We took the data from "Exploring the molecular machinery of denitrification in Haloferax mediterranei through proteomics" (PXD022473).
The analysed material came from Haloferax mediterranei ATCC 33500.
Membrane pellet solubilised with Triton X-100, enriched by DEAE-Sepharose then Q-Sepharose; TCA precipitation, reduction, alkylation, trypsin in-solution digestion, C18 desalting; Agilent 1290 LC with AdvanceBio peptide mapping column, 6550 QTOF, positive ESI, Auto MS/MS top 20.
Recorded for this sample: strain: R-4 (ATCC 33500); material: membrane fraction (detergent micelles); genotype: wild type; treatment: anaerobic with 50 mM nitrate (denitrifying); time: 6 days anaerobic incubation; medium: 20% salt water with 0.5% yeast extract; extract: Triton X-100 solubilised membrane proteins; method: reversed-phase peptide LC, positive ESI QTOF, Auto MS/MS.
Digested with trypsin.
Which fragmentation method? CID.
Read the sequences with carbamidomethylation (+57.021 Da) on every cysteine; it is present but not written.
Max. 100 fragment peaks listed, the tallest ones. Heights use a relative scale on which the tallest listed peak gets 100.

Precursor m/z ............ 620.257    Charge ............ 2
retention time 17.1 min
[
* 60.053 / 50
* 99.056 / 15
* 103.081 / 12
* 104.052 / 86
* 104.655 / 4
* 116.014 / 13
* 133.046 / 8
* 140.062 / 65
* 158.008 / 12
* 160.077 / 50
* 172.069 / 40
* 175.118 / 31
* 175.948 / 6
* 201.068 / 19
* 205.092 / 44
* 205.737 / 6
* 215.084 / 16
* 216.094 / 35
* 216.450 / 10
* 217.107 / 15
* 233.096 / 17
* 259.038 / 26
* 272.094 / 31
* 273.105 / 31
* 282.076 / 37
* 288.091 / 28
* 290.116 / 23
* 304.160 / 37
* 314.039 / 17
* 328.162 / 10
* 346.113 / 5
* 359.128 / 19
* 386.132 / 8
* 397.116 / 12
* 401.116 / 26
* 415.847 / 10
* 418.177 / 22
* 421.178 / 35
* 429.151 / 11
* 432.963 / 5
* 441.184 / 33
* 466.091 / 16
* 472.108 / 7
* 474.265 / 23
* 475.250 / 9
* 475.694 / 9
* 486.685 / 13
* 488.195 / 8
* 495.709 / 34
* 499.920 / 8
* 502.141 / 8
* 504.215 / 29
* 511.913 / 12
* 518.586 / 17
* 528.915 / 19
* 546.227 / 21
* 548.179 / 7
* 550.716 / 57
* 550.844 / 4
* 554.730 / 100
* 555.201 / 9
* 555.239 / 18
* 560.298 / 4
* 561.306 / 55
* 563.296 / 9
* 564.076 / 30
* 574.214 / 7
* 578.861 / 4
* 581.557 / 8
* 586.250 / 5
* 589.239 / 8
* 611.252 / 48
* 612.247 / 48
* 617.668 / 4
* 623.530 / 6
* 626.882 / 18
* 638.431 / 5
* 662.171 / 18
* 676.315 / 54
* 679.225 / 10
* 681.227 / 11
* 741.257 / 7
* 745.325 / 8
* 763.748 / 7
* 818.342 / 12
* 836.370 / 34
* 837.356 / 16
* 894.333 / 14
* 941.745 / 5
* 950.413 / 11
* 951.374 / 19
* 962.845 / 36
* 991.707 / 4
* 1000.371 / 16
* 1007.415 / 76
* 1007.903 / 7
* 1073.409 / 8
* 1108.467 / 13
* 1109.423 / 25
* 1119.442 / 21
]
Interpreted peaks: 104.052 = M immonium; 175.118 = y1; 215.084 = b2-H2O; 233.096 = b2; 290.116 = b3; 304.160 = y2; 474.265 = y4; 495.709 = y9-NH3++; 504.215 = y9++; 546.227 = y10-NH3++; 554.730 = y10++; 561.306 = y5; 611.252 = prec-H2O++; 676.315 = y6; 679.225 = b6; 818.342 = y7-H2O; 836.370 = y7; 950.413 = y8; 1007.415 = y9; 1108.467 = y10
Rank 1: MTGNCDSGLER (0.99)
Mods: only the fixed ones | Chemical formula: C46H78N16O20S2 | Calculated mass: 1238.5020 Da | Bond coverage: 9 of 10 | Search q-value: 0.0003 | From protein: ABC-type cobalamin/Iron(III)-siderophore transport system, substrate-binding protein (fhuB, I3R3M4) | Protein positions: 159-169 | Taxon: Haloferax mediterranei | Neutral mass: 1238.499 Da